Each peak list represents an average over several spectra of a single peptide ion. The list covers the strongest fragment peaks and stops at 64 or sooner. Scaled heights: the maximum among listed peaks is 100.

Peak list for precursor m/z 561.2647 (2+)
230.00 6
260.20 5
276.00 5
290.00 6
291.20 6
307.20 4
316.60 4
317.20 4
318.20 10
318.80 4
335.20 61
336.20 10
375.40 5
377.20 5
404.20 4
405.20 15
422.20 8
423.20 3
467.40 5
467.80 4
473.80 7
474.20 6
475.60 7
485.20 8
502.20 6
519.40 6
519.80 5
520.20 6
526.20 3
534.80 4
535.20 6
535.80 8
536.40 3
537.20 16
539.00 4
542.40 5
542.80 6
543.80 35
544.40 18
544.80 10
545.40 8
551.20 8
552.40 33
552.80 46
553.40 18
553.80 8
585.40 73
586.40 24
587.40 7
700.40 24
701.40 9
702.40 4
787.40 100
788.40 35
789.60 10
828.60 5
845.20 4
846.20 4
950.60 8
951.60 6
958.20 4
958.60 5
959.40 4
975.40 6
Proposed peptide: NGYSDPNNLK - 99%
Modified residues: none
Fragment assignments:
230.00 6 unassigned
260.20 5 y2
276.00 5 unassigned
290.00 6 unassigned
291.20 6 unassigned
307.20 4 a3
316.60 4 unassigned
317.20 4 b3-H2O
318.20 10 b3-NH3
318.80 4 unassigned
335.20 61 b3
336.20 10 unassigned
375.40 5 unassigned
377.20 5 unassigned
404.20 4 b4-H2O
405.20 15 b4-NH3
422.20 8 b4
423.20 3 unassigned
467.40 5 unassigned
467.80 4 unassigned
473.80 7 unassigned
474.20 6 unassigned
475.60 7 unassigned
485.20 8 unassigned
502.20 6 unassigned
519.40 6 unassigned
519.80 5 unassigned
520.20 6 b5-NH3
526.20 3 unassigned
534.80 4 unassigned
535.20 6 unassigned
535.80 8 unassigned
536.40 3 unassigned
537.20 16 b5
539.00 4 unassigned
542.40 5 unassigned
542.80 6 unassigned
543.80 35 unassigned
544.40 18 unassigned
544.80 10 unassigned
545.40 8 unassigned
551.20 8 unassigned
552.40 33 precursor-H2O++
552.80 46 unassigned
553.40 18 unassigned
553.80 8 unassigned
585.40 73 y5
586.40 24 y5 M+1
587.40 7 unassigned
700.40 24 y6
701.40 9 y6 M+1
702.40 4 unassigned
787.40 100 y7
788.40 35 y7 M+1
789.60 10 unassigned
828.60 5 unassigned
845.20 4 unassigned
846.20 4 unassigned
950.60 8 y8
951.60 6 y8 M+1
958.20 4 unassigned
958.60 5 unassigned
959.40 4 unassigned
975.40 6 b9

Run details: The sample comes from Danio rerio. Fragmentation | CID. The fragment scans are low resolution (about ±0.5 m/z).